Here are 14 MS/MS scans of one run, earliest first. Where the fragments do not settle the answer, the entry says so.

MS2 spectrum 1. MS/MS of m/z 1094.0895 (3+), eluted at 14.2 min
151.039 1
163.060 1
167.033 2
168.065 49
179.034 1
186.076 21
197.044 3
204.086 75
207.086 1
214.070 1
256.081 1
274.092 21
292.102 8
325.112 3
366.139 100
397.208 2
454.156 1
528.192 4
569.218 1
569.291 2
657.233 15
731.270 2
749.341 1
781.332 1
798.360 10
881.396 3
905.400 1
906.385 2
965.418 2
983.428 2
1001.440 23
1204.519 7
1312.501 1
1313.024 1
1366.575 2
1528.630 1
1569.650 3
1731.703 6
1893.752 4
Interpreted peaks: 397.208 y3, 569.291 y5, 168.065 HexNAc-2H2O oxonium, 186.076 HexNAc-H2O oxonium, 204.086 HexNAc oxonium, 274.092 NeuAc-H2O oxonium, 292.102 NeuAc oxonium, 366.139 HexHexNAc oxonium, 528.192 Hex2HexNAc oxonium, 657.233 HexHexNAcNeuAc oxonium, 798.360 Y0, 1001.440 Y1, 1204.519 Y2, 1366.575 Y3, 1528.630 Y4
Putative IDs:
1. N[Glycan:HexNAc6Hex6NeuAc1]DTASYK [highly likely, 90%]

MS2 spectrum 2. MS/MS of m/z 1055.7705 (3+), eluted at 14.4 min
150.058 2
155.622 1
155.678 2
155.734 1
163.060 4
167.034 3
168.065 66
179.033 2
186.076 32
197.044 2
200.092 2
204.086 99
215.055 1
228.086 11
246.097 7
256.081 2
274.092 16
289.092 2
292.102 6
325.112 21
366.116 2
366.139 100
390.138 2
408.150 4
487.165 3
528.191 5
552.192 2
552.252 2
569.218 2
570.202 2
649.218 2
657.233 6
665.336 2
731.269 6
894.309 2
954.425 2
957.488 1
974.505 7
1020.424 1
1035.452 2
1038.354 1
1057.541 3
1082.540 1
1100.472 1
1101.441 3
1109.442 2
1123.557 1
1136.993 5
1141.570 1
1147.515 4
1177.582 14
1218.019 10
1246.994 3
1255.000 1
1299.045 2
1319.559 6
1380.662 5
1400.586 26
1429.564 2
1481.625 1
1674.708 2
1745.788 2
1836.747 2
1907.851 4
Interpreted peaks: 552.252 b5, 665.336 b6, 168.065 HexNAc-2H2O oxonium, 186.076 HexNAc-H2O oxonium, 204.086 HexNAc oxonium, 366.139 HexHexNAc oxonium, 528.191 Hex2HexNAc oxonium, 974.505 Y0, 1177.582 Y1, 1380.662 Y2
Putative IDs:
1. NQTHAIYK carrying about 2191 Da of N-glycan of unsettled composition [highly likely, 90%]

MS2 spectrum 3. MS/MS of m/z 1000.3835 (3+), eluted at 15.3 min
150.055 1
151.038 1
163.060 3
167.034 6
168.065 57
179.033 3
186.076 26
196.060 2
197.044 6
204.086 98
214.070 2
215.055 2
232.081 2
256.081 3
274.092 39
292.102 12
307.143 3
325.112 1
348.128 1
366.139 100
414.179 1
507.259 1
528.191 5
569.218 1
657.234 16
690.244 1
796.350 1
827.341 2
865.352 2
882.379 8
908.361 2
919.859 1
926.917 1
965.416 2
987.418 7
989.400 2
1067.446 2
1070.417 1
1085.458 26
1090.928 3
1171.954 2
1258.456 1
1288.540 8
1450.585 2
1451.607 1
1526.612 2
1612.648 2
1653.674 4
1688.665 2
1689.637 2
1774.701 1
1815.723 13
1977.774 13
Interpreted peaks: 307.143 y2, 507.259 y4, 348.128 a3, 168.065 HexNAc-2H2O oxonium, 186.076 HexNAc-H2O oxonium, 204.086 HexNAc oxonium, 274.092 NeuAc-H2O oxonium, 292.102 NeuAc oxonium, 366.139 HexHexNAc oxonium, 528.191 Hex2HexNAc oxonium, 657.234 HexHexNAcNeuAc oxonium, 882.379 Y0, 1085.458 Y1, 1288.540 Y2, 1450.585 Y3, 1612.648 Y4, 1774.701 Y5
Putative IDs:
1. C[Carbamidomethyl]N[Glycan:HexNAc5Hex5NeuAc1]TSLC[Carbamidomethyl]K [highly likely, 90%]

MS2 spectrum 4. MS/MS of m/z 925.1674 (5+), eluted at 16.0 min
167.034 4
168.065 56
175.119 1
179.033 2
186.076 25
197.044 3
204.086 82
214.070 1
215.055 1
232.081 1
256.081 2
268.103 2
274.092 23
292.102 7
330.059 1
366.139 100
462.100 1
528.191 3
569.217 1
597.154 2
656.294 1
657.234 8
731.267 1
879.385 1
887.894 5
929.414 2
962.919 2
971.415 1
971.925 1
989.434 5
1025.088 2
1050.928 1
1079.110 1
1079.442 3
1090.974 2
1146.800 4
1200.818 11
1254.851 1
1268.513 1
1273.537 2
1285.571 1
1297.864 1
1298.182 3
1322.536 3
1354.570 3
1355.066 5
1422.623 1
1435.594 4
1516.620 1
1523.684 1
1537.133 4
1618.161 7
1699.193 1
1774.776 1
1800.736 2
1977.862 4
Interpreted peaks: 175.119 y1, 656.294 y5, 1285.571 y11, 1422.623 y12, 1523.684 y13, 168.065 HexNAc-2H2O oxonium, 186.076 HexNAc-H2O oxonium, 204.086 HexNAc oxonium, 274.092 NeuAc-H2O oxonium, 292.102 NeuAc oxonium, 366.139 HexHexNAc oxonium, 528.191 Hex2HexNAc oxonium, 657.234 HexHexNAcNeuAc oxonium, 887.894 Y0²⁺, 989.434 Y1²⁺, 1090.974 Y2²⁺, 1774.776 Y0, 1977.862 Y1
Putative IDs:
1. N[Glycan:HexNAc7Hex7NeuAc1]HTHGAC[Carbamidomethyl]LVEC[Carbamidomethyl]PSHR [highly likely, 90%]

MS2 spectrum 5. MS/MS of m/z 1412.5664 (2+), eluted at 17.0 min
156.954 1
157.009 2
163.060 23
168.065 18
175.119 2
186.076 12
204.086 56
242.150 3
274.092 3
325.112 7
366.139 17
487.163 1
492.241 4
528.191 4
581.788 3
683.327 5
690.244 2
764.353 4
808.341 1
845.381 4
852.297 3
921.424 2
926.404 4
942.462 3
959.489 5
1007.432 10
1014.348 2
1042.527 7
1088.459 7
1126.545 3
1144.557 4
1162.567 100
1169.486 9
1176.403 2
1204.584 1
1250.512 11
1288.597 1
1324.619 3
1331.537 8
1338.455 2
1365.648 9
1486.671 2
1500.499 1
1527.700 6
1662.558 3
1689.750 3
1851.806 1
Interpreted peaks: 175.119 y1, 242.150 b2, 168.065 HexNAc-2H2O oxonium, 186.076 HexNAc-H2O oxonium, 204.086 HexNAc oxonium, 366.139 HexHexNAc oxonium, 528.191 Hex2HexNAc oxonium, 581.788 Y1²⁺, 683.327 Y2²⁺, 764.353 Y3²⁺, 845.381 Y4²⁺, 926.404 Y5²⁺, 959.489 Y0, 1162.567 Y1, 1365.648 Y2, 1527.700 Y3, 1689.750 Y4, 1851.806 Y5
Putative IDs:
1. LQLSNDN[Glycan:HexNAc2Hex9]R [highly likely, 90%]

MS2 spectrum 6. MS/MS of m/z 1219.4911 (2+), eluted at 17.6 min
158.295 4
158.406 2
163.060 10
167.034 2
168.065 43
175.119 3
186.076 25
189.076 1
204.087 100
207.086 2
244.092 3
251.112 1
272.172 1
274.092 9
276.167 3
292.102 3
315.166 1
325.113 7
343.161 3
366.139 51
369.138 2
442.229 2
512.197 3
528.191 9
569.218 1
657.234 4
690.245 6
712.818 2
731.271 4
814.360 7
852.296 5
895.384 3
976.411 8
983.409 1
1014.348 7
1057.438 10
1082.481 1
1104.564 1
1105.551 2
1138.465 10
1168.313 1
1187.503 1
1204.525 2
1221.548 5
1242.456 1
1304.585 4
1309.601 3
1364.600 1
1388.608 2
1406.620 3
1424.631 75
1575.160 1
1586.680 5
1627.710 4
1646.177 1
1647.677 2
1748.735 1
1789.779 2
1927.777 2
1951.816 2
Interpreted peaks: 175.119 y1, 276.167 y2, 244.092 b3, 343.161 b4, 442.229 b5, 315.166 a4, 168.065 HexNAc-2H2O oxonium, 186.076 HexNAc-H2O oxonium, 204.087 HexNAc oxonium, 366.139 HexHexNAc oxonium, 528.191 Hex2HexNAc oxonium, 712.818 Y1²⁺, 814.360 Y2²⁺, 895.384 Y3²⁺, 976.411 Y4²⁺, 1057.438 Y5²⁺, 1221.548 Y0, 1424.631 Y1, 1627.710 Y2, 1951.816 Y4
Putative IDs:
1. DAGVVC[Carbamidomethyl]TNETR with an N-glycan of about 1216 Da, composition not settled [highly likely, 90%]

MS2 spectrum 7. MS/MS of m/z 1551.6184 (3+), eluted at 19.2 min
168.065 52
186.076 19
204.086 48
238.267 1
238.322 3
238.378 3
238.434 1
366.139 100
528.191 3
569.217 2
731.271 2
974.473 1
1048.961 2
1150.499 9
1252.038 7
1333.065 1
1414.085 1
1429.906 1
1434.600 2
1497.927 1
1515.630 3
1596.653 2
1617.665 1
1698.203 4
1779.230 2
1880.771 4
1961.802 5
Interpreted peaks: no assignments
Putative IDs: no peptide assigned

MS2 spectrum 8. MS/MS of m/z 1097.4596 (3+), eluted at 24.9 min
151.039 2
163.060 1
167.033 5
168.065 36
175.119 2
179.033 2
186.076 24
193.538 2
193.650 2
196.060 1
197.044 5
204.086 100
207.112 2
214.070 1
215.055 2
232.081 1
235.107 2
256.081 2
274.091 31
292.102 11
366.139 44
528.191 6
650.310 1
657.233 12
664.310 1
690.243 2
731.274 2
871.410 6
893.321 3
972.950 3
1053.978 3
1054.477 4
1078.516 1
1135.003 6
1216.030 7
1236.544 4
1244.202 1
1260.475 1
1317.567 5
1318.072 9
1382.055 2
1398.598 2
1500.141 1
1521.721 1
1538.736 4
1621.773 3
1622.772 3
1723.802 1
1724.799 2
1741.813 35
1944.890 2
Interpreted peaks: 175.119 y1, 235.107 b2, 664.310 b6, 207.112 a2, 168.065 HexNAc-2H2O oxonium, 186.076 HexNAc-H2O oxonium, 204.086 HexNAc oxonium, 274.091 NeuAc-H2O oxonium, 292.102 NeuAc oxonium, 366.139 HexHexNAc oxonium, 528.191 Hex2HexNAc oxonium, 657.233 HexHexNAcNeuAc oxonium, 871.410 Y1²⁺, 972.950 Y2²⁺, 1053.978 Y3²⁺, 1135.003 Y4²⁺, 1216.030 Y5²⁺, 1538.736 Y0, 1741.813 Y1, 1944.890 Y2, 1054.477 Y3²⁺ isotope
Putative IDs:
1. AYVC[Carbamidomethyl]GIQNSVSAN[Glycan:HexNAc4Hex4NeuAc1]R [highly likely, 90%]

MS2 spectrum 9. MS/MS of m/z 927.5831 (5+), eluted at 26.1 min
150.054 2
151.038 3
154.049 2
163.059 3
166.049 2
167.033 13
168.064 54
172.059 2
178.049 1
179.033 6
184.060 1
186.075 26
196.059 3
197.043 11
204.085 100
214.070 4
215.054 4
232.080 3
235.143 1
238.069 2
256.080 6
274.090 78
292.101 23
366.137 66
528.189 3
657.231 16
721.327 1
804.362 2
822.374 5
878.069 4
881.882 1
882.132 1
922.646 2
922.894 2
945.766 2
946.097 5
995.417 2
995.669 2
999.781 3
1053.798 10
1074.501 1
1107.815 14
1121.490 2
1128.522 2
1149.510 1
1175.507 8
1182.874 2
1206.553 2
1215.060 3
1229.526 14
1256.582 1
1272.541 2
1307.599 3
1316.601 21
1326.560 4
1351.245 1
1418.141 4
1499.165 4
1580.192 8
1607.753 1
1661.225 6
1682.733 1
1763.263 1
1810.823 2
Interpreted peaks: no assignments
Putative IDs: none found

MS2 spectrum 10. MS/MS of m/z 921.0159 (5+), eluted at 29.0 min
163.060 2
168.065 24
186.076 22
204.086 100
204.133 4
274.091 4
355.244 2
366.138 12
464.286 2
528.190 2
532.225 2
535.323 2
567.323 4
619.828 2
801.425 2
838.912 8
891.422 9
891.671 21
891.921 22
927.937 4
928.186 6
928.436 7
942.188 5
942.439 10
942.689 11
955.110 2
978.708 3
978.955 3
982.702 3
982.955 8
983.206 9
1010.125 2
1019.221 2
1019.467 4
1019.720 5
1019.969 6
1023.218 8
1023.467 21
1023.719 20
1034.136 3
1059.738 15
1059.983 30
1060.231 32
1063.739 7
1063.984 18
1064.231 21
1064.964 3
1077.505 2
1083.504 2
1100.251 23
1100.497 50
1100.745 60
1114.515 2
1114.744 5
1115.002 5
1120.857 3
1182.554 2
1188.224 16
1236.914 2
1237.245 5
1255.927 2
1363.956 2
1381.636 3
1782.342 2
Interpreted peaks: 204.133 y2, 464.286 y4, 535.323 y5, 801.425 y7, 355.244 b3, 567.323 b5, 619.828 b11²⁺, 838.912 b15²⁺, 942.439 b24³⁺, 168.065 HexNAc-2H2O oxonium, 186.076 HexNAc-H2O oxonium, 204.086 HexNAc oxonium, 366.138 HexHexNAc oxonium, 528.190 Hex2HexNAc oxonium, 891.422 Y1⁴⁺, 927.937 Y1+Fuc⁴⁺, 942.188 Y2⁴⁺, 978.708 Y2+Fuc⁴⁺, 982.702 Y3⁴⁺, 1023.218 Y4⁴⁺, 1063.739 Y5⁴⁺, 1188.224 Y1³⁺, 1236.914 Y1+Fuc³⁺, 1255.927 Y2³⁺, 1363.956 Y4³⁺, 891.671 Y1⁴⁺ isotope, 891.921 Y1⁴⁺ 2nd isotope, 928.186 Y1+Fuc⁴⁺ isotope, 928.436 Y1+Fuc⁴⁺ 2nd isotope, 978.955 Y2+Fuc⁴⁺ isotope, 982.955 Y3⁴⁺ isotope, 983.206 Y3⁴⁺ 2nd isotope, 1023.467 Y4⁴⁺ isotope, 1023.719 Y4⁴⁺ 2nd isotope, 1063.984 Y5⁴⁺ isotope, 1064.231 Y5⁴⁺ 2nd isotope, 1237.245 Y1+Fuc³⁺ isotope
Putative IDs:
1. VVRPDSELGERPPEDNQSFQYDHEAFLGK plus an N-glycan near 1241 Da; its composition is open [highly likely, 90%]

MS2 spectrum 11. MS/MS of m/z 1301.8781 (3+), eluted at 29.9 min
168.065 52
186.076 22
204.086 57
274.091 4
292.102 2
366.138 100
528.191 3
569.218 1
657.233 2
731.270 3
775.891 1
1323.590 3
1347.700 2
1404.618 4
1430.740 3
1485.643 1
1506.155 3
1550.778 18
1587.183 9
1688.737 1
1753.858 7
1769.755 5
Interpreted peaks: no assignments
Putative IDs: no peptide assigned

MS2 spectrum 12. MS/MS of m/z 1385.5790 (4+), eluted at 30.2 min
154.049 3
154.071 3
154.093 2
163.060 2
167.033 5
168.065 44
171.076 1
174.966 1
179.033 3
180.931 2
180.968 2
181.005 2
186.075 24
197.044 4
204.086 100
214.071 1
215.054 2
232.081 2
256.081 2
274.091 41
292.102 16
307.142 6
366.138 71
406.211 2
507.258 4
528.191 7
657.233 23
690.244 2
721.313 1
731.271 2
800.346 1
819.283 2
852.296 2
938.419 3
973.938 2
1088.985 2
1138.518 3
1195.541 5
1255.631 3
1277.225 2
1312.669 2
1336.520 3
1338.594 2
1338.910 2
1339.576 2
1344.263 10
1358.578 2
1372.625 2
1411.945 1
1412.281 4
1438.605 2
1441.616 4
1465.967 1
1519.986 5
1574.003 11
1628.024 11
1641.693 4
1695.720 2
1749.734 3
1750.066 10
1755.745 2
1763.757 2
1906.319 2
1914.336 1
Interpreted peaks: 307.142 y2, 406.211 y3, 507.258 y4, 1438.605 y12, 1441.616 b12, 721.313 b12²⁺, 800.346 b14²⁺, 938.419 b16²⁺, 973.938 b17²⁺, 1088.985 b19²⁺, 1138.518 b20²⁺, 1195.541 b21²⁺, 168.065 HexNAc-2H2O oxonium, 186.075 HexNAc-H2O oxonium, 204.086 HexNAc oxonium, 274.091 NeuAc-H2O oxonium, 292.102 NeuAc oxonium, 366.138 HexHexNAc oxonium, 528.191 Hex2HexNAc oxonium, 657.233 HexHexNAcNeuAc oxonium, 1344.263 Y1³⁺, 1411.945 Y2³⁺, 1465.967 Y3³⁺, 1519.986 Y4³⁺, 1574.003 Y5³⁺, 1914.336 Y0²⁺, 1412.281 Y2³⁺ isotope
Putative IDs:
1. C[Carbamidomethyl]SQKPVTHC[Carbamidomethyl]VEDGTYLATEVNPADTC[Carbamidomethyl]C[Carbamidomethyl]N[Glycan:HexNAc3Hex5NeuAc1]ITVC[Carbamidomethyl]K at M+1 [highly likely, 90%]

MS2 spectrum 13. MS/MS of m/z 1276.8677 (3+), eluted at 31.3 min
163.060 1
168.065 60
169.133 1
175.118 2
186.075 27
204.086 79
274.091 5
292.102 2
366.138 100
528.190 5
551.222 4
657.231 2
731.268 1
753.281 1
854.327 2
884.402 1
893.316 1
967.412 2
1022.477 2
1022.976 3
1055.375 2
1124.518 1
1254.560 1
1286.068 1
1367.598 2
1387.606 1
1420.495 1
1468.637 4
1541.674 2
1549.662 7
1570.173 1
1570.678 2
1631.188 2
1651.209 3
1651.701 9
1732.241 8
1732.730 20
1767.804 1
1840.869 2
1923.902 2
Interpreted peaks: 175.118 y1, 551.222 y4, 753.281 y6, 854.327 y7, 967.412 y8, 1254.560 y11, 168.065 HexNAc-2H2O oxonium, 186.075 HexNAc-H2O oxonium, 204.086 HexNAc oxonium, 366.138 HexHexNAc oxonium, 528.190 Hex2HexNAc oxonium, 1022.477 Y1²⁺, 1286.068 Y4²⁺, 1840.869 Y0, 1022.976 Y1²⁺ isotope
Putative IDs:
1. YLPVNSSLLTSDC[Carbamidomethyl]SER plus an N-glycan near 1988 Da; its composition is open [highly likely, 90%]

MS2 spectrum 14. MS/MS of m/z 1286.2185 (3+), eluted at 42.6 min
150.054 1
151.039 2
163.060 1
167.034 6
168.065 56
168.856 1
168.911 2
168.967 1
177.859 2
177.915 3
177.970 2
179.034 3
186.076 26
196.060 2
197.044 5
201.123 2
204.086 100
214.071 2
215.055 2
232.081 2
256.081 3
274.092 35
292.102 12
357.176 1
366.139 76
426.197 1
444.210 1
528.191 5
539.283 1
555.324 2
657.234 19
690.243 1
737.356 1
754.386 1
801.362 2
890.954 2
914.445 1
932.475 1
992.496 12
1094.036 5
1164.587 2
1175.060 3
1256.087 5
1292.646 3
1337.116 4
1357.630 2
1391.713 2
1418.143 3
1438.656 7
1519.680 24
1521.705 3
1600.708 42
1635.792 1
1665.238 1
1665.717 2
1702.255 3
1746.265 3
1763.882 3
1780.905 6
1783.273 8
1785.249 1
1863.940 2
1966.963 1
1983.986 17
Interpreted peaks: 754.386 y6, 357.176 b3, 444.210 b4, 801.362 b7, 914.445 b8, 1164.587 b10, 1292.646 b11, 1391.713 b12, 737.356 y6-NH3, 426.197 b4-H2O, 539.283 b5-H2O, 201.123 a2, 168.065 HexNAc-2H2O oxonium, 186.076 HexNAc-H2O oxonium, 204.086 HexNAc oxonium, 274.092 NeuAc-H2O oxonium, 292.102 NeuAc oxonium, 366.139 HexHexNAc oxonium, 528.191 Hex2HexNAc oxonium, 657.234 HexHexNAcNeuAc oxonium, 890.954 Y0²⁺, 992.496 Y1²⁺, 1094.036 Y2²⁺, 1175.060 Y3²⁺, 1256.087 Y4²⁺, 1337.116 Y5²⁺, 1780.905 Y0, 1983.986 Y1
Putative IDs:
1. DLQSLEDILHQVEN[Glycan:HexNAc4Hex6NeuAc1]K [highly likely, 90%]

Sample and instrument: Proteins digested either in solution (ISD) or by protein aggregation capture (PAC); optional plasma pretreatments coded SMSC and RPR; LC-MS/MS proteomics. Digestion enzyme: trypsin. Dissociation method: HCD.